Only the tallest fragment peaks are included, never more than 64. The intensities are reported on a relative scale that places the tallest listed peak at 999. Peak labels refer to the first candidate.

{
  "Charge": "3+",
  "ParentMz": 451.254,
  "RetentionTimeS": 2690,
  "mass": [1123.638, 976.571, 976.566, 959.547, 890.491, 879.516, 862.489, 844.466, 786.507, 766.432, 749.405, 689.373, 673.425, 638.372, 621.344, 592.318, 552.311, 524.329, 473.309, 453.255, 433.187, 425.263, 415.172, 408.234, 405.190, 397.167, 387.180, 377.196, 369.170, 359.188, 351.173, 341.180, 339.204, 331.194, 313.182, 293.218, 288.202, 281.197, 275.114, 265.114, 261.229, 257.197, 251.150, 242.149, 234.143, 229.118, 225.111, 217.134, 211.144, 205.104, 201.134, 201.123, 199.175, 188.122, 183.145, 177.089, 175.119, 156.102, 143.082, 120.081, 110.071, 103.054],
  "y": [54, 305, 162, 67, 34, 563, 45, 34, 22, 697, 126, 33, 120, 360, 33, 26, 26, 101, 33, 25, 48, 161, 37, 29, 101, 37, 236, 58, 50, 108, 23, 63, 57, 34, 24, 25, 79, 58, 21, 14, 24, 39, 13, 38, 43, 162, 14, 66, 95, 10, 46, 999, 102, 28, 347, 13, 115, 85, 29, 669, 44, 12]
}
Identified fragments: 175.12 y1; 288.20 y2; 425.26 y3; 524.33 y4; 638.37 y5; 766.43 y6; 879.52 y7; 976.57 y8; 1123.64 y9; 229.12 b2; 408.23 y3-NH3; 621.34 y5-NH3; 749.41 y6-NH3; 862.49 y7-NH3; 959.55 y8-NH3; 201.12 a2; 211.14 int PL; 242.15 int LQ; 251.15 int HI; 339.20 int PLQ; 552.31 int PLQNV; 689.37 int PLQNVH; 110.07 imm. H; 120.08 imm. F
Candidates:
  DIFPLQNVHIR (99%)
PTMs: none | Chemical formula: C62H98N18O16 | Bonds covered: 9 of 10 | Stretches of unproven order: D1-I2

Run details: The digest was prepared with trypsin.